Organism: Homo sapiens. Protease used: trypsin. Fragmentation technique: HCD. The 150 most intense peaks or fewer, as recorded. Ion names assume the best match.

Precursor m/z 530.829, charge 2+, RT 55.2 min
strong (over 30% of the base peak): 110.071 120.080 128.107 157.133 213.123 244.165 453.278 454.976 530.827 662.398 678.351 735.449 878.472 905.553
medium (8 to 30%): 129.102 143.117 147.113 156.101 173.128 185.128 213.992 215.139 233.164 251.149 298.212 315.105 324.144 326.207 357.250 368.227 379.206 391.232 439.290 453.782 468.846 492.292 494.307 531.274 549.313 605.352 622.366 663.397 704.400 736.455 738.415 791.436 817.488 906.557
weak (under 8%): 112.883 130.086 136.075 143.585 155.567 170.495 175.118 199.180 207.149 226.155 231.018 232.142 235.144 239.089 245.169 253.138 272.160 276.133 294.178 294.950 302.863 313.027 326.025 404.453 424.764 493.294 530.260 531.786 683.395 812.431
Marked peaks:
| m/z | ion |
|---|---|
| 110.07 | immonium H |
| 128.11 | a1 |
| 129.10 | y1-H2O |
| 130.09 | y1-NH3 |
| 147.11 | y1 |
| 156.10 | b1 |
| 185.13 | a2 |
| 213.12 | b2 |
| 226.16 | y2-H2O |
| 244.17 | y2 |
| 245.17 | y2 isotope |
| 251.15 | internal-HL |
| 298.21 | a3 |
| 326.21 | b3 |
| 357.25 | y3 |
| 368.23 | y6++ |
| 379.21 | internal-IQH |
| 439.29 | b4 |
| 453.28 | y8++ |
| 453.78 | y8++ isotope |
| 492.29 | internal-LIQH |
| 493.29 | internal-LIQH isotope |
| 494.31 | y4 |
| 530.83 | precursor++ |
| 622.37 | y5 |
| 704.40 | b6 |
| 735.45 | y6 |
| 736.46 | y6 isotope |
| 817.49 | b7 |
| 905.55 | y8 |
| 906.56 | y8 isotope |
Best match: [+42.0106]-IGLIQHLPK [0.99]
Mods: acetylation on the N-terminus
Elemental formula: C50H85N13O12
Monoisotopic mass: 1059.6441 Da
Bonds covered: 8 of 8
Precursor neutral mass: 1059.643 Da
Order taken from the database: none